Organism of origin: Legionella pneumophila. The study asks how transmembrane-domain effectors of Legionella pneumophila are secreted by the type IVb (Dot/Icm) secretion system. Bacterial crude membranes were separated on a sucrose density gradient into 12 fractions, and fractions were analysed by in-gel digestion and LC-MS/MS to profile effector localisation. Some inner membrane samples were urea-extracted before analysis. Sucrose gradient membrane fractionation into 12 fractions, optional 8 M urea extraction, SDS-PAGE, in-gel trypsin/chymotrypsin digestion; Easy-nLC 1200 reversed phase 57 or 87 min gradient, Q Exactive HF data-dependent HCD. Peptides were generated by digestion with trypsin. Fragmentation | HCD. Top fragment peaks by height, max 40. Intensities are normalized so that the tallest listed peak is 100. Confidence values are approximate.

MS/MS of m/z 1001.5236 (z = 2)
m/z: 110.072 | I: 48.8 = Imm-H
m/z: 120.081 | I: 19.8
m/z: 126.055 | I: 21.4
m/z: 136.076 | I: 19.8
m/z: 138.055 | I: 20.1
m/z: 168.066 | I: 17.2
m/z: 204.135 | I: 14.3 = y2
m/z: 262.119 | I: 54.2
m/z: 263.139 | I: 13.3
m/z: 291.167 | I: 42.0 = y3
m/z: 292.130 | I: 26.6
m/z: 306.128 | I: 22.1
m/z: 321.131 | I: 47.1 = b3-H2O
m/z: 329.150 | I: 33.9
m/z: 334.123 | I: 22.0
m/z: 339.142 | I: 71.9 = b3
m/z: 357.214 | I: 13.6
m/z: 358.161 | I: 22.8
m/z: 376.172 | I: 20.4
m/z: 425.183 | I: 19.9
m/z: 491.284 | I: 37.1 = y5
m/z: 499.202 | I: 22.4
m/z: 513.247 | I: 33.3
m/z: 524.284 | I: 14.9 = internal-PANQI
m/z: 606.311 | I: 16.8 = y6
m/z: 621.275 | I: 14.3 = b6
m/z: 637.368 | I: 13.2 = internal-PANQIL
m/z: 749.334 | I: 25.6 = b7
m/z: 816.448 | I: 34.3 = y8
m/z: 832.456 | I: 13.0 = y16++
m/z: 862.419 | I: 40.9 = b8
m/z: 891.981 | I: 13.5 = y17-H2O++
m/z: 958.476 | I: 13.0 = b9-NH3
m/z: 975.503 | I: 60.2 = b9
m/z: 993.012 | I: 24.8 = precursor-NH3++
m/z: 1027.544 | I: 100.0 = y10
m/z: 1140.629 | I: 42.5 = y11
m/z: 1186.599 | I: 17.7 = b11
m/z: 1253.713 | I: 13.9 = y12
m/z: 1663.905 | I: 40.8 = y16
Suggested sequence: SNHPANQILPNPLDSISGK, very high, 99%
Modifications: none
Calculated mass: 2001.0280 Da
Error: +2.3 ppm
Explained intensity: 65%
Specificity: one end was not made by the enzyme